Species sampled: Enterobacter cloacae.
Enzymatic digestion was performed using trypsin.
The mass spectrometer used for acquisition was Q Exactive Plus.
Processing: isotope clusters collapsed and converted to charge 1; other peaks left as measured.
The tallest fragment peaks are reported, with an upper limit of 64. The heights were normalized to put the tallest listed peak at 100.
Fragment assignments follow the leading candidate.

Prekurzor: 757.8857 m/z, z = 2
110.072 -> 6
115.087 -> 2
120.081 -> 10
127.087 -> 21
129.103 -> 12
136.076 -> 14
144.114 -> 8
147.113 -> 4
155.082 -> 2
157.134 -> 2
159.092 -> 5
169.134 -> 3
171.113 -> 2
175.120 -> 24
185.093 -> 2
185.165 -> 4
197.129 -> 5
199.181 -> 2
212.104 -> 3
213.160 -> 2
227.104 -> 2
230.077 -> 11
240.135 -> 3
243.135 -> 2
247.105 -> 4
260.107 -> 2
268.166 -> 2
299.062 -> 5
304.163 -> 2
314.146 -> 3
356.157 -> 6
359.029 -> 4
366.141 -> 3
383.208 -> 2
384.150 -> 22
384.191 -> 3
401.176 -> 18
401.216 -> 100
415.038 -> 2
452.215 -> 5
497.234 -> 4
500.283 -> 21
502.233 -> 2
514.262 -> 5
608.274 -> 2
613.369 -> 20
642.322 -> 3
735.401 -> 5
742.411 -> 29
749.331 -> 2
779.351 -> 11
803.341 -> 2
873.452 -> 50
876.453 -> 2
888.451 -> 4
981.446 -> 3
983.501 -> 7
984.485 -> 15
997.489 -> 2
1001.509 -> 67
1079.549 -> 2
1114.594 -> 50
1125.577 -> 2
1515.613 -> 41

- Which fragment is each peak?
  175.120 -> y1 +R, 304.163 -> y2 +E, 401.216 -> y3 +P, 500.283 -> y4 +V, 613.369 -> y5 +L, 742.411 -> y6 +E, 873.452 -> y7 +M, 1001.509 -> y8 +Q, 1114.594 -> y9 +L, 230.077 -> b2 +DN, 401.176 -> b3 +K[+43.0058], 514.262 -> b4 +L, 642.322 -> b5 +Q, 383.208 -> y3-H2O, 384.191 -> y3-NH3, 983.501 -> y8-H2O, 984.485 -> y8-NH3, 384.150 -> b3-NH3, 497.234 -> b4-NH3, 169.134 -> VP-CO internal, 185.165 -> LV-CO internal, 197.129 -> VP internal, 213.160 -> LV internal, 227.104 -> PE internal, 243.135 -> EL internal, 260.107 -> QM internal, 502.233 -> LQME internal

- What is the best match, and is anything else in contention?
  DNK[+43.0058]LQMELVPER (confidence 0.90)

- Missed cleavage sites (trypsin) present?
  Missed cleavages: none.

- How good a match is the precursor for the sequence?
  Taking 757.8852 as the calculated m/z, the error equals +0.6 ppm.

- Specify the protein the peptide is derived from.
  DNA-directed RNA polymerase subunit beta (rpoB, A0A3R8YZ93), residues 234 to 245 (shared; other genes: 1).